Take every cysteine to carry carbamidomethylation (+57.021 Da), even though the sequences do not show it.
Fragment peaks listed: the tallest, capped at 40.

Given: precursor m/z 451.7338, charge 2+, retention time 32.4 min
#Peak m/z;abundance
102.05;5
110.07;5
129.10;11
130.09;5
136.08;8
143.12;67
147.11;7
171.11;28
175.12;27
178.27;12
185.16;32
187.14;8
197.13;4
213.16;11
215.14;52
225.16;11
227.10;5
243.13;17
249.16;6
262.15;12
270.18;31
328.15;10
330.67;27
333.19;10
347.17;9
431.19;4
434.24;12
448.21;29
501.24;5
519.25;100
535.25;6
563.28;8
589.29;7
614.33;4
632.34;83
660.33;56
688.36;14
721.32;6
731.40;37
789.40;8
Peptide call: LEPETWK - secure, 98%
Chemical formula: C42H63N9O13
Calculated monoisotopic mass: 901.4545 Da
Precursor error: -1.6 ppm
Explained intensity: 28%
Cleavages seen: 5 of 6
Source protein: Phosphatidylinositol transfer protein alpha isoform (PITPNA, A0A096P2A0)
Residues: 128-134
Measured neutral mass: 901.453 Da
Identified fragments: 102.05 E immonium, 129.10 y1-H2O, 130.09 y1-NH3, 147.11 y1, 215.14 a2, 243.13 b2, 328.15 internal PET, 330.67 y5++, 333.19 y2, 434.24 y3, 563.28 y4, 660.33 y5
Probably mixed in: GIVIATGDR/2 at m/z 451.26, with 171.11 b2, 175.12 y1, 270.18 b3, 347.17 y3, 448.21 y4, 519.25 y5, 632.34 y6, 731.40 y7

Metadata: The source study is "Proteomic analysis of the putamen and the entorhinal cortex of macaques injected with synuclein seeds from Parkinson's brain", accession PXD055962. The sample: organism: Papio (baboon). Digestion of the proteins employed trypsin. Fragment spectra were generated by HCD and measured on Orbitrap Fusion Lumos.